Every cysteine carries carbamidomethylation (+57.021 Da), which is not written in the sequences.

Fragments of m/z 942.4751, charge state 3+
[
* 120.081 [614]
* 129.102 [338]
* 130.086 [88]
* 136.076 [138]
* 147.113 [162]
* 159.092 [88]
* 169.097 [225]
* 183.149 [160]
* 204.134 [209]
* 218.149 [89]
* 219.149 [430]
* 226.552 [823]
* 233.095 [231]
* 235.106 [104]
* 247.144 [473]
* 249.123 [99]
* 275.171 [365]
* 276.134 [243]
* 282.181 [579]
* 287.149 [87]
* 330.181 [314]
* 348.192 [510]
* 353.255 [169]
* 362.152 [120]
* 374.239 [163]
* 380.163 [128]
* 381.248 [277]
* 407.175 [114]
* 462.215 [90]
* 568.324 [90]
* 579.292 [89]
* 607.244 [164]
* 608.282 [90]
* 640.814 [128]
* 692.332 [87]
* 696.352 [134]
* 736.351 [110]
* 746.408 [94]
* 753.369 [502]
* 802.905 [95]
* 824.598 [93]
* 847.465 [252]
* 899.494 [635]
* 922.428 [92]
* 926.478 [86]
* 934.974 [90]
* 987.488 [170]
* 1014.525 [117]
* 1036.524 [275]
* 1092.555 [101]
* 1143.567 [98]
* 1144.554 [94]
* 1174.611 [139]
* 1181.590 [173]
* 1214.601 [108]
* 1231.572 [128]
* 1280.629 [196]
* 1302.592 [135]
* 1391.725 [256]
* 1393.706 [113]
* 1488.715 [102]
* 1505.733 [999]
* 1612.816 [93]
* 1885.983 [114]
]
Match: VFTMFQWPALVPQHEDPNNSLVAGK
Confidence: 99%
Modified residues: none
Calculated mass: 2824.4007 Da
Explained intensity: 71%
Backbone bonds with an ion: 14 of 24
Taxon: Fervidobacterium pennivorans
Measured neutral mass: 2824.403 Da
Stretches of unproven order: V1-F2, M4-Q6, P8-L10, P12-Q13, P17-L21
What each peak is: {"immonium F": 120.081, "y_1-H2O": 129.102, "y_1-NH3": 130.086, "y_1": 147.113, "immonium W": 159.092, "int(PA)": 169.097, "y_2": 204.134, "a_2": 219.149, "int(TM)": 233.095, "b_2": 247.144, "int(FT)": 249.123, "y_3": 275.171, "int(FQ)": 276.134, "int(PAL)": 282.181, "b_3-H2O": 330.181, "b_3": 348.192, "int(FTM-H2O)": 362.152, "y_4": 374.239, "int(FTM)": 380.163, "int(PALV)": 381.248, "int(MFQ)": 407.175, "int(FQW)": 462.215, "int(PQHED)": 607.244, "b_5-H2O": 608.282, "y_12++": 640.814, "b_6-H2O": 736.351, "y_14++": 753.369, "y_15++": 802.905, "y_9": 899.494, "b_7-H2O": 922.428, "y_18-NH3++": 934.974, "y_10": 1014.525, "y_19++": 1036.524, "y_11": 1143.567, "y_12": 1280.629, "y_14-NH3": 1488.715, "y_14": 1505.733, "y_18": 1885.983}

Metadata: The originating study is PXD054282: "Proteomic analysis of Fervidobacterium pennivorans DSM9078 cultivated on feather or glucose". Source organism: Fervidobacterium pennivorans DSM 9078. Experimental condition: strain: DSM 9078; genome: CP003260. Cleaved with trypsin. Source instrument: Orbitrap Exploris 480.